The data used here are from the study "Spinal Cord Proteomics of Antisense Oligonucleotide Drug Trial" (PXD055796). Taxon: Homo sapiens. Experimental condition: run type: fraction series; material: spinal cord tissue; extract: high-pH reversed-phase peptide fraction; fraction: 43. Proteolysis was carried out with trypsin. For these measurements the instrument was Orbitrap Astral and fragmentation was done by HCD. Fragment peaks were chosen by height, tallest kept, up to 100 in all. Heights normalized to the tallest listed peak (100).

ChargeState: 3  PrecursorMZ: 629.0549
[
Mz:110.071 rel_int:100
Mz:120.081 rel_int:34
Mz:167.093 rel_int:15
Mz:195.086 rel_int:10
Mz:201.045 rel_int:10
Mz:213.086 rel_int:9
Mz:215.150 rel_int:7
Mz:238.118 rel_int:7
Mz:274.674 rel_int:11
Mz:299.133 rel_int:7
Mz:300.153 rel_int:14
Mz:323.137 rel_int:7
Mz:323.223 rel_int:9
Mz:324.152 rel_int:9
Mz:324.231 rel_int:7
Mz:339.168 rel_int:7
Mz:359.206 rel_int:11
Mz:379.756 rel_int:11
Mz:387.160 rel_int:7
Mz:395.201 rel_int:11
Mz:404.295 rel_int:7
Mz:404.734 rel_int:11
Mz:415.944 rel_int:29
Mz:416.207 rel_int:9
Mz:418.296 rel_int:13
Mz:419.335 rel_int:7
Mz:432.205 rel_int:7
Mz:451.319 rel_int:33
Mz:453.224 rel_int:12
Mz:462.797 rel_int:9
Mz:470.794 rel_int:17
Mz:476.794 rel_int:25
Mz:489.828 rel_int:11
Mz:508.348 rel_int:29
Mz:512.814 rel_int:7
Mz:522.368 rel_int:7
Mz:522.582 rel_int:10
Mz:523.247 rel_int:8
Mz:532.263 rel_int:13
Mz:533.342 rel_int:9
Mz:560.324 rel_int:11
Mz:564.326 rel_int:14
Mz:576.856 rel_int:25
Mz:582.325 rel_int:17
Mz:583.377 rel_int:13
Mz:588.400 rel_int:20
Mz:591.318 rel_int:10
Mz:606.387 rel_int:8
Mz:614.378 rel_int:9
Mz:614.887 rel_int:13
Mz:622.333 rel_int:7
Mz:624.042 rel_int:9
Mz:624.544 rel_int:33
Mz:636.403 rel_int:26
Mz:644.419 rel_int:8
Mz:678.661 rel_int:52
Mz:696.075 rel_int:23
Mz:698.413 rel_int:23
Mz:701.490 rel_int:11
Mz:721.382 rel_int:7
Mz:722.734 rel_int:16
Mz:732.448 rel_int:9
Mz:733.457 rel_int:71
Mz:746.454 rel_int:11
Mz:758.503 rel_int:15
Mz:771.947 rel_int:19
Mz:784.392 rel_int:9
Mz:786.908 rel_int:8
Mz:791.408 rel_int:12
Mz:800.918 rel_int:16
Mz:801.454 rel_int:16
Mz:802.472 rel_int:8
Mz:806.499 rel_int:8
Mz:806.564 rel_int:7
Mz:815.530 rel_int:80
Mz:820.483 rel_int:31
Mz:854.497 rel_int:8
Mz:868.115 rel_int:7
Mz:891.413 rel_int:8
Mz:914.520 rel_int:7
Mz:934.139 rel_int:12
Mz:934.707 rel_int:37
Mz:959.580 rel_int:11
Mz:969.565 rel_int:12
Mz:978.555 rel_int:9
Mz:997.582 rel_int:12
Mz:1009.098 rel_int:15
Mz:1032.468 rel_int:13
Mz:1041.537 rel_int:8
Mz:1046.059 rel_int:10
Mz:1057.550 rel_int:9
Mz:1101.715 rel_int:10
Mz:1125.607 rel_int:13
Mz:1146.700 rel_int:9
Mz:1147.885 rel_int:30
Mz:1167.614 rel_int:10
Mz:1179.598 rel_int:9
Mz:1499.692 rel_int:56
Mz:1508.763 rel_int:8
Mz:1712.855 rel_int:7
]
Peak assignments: 451.32 -> y1; 508.35 -> y2; 636.40 -> y3; 733.46 -> y4; 820.48 -> y5; 564.33 -> y8^2; 418.30 -> b1; 588.40 -> b3; 701.49 -> b4; 758.50 -> b5; 815.53 -> b6; 476.79 -> b7^2; 533.34 -> b8^2; 576.86 -> b9^2; 802.47 -> y5-H2O; 395.20 -> int GHLS; 110.07 -> imm. H
Putative peptide: [TMTpro]-LLGIGGHLSPQGK[TMTpro] (very high)
Calculated monoisotopic mass: 1884.1442 Da | Bond coverage: 11 of 12 | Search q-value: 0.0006 | Protein match: Cadherin EGF LAG seven-pass G-type receptor 2 (CELSR2, Q9HCU4) | Location: 116-128 | Taxon: Homo sapiens | Precursor neutral mass: 1884.143 Da | Residues the ladder does not order: L2-G3